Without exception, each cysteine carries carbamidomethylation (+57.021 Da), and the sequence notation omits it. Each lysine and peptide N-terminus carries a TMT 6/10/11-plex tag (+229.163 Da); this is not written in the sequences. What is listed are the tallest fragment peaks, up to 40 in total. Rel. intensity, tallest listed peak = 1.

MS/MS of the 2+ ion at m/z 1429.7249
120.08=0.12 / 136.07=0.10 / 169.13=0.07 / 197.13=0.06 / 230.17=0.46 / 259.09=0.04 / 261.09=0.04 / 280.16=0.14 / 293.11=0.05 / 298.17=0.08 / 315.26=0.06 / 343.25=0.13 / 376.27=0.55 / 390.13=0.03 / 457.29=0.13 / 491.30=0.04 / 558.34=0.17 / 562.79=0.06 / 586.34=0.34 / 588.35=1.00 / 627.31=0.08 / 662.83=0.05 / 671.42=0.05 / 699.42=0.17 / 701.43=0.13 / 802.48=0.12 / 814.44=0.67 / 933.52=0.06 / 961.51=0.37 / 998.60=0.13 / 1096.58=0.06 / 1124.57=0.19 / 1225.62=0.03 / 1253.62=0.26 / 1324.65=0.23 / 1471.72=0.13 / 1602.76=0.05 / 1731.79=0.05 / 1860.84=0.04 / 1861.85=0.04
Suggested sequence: LNEIDFYEAFMEEPVTIPDK
P(correct): 99%
Chemical formula: C126[13C]8H202N24[15N]2O40S
Calculated monoisotopic mass: 2857.4501 Da
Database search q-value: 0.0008
Residues the ladder does not order: P14-V15
Peaks accounted for: 120.08 is imm(F); 136.07 is imm(Y); 169.13 is int PV-CO; 197.13 is int PV; 230.17 is tag ion; 259.09 is int EE; 261.09 is int ME; 280.16 is int PVT-H2O; 293.11 is int YE; 298.17 is int PVT; 315.26 is a_1; 343.25 is b_1; 376.27 is y_1; 390.13 is int MEE; 457.29 is b_2; 491.30 is y_2; 558.34 is a_3; 586.34 is b_3; 588.35 is y_3; 671.42 is a_4; 699.42 is b_4; 701.43 is y_4; 802.48 is y_5; 814.44 is b_5; 933.52 is a_6; 961.51 is b_6; 998.60 is y_7; 1096.58 is a_7; 1124.57 is b_7; 1225.62 is a_8; 1253.62 is b_8; 1324.65 is b_9; 1471.72 is b_10; 1602.76 is b_11; 1731.79 is b_12; 1860.84 is b_13; 1861.85 is b_13 isotope

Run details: Proteins were proteolysed with trypsin. Fragmentation = HCD.